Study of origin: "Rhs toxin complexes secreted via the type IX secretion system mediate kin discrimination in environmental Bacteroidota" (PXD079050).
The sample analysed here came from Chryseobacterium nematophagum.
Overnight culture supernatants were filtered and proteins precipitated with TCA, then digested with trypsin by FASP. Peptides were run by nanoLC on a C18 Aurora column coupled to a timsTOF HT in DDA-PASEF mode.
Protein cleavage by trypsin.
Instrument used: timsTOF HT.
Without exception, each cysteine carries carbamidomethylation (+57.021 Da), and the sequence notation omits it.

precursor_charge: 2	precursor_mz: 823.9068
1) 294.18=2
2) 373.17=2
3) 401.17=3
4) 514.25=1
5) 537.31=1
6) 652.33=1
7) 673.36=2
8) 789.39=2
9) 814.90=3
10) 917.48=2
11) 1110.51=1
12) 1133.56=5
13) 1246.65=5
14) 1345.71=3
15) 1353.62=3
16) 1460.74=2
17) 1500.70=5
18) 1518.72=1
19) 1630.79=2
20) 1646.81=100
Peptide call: GEDVISEKHDKDFK
Estimated confidence: high, 99%
Modifications: none
Molecular formula: C71H111N19O26
Monoisotopic mass: 1645.7948 Da
Mass error: +2.6 ppm
Backbone bonds with an ion: 10 of 13
Protein's organism: Chryseobacterium nematophagum
Measured neutral mass: 1645.799 Da
Order not shown by the fragments: G1-E2, S6-E7, K11-D12
Ion assignments: y2 at 294.18 | a4 at 373.17 | b4 at 401.17 | b5 at 514.25 | y4 at 537.31 | y5 at 652.33 | y11^2+ at 673.36 | y6 at 789.39 | precursor-H2O^2+ at 814.90 | y7 at 917.48 | b10 at 1110.51 | y9 at 1133.56 | y10 at 1246.65 | y11 at 1345.71 | b12 at 1353.62 | y12 at 1460.74 | b13 at 1500.70 | precursor at 1646.81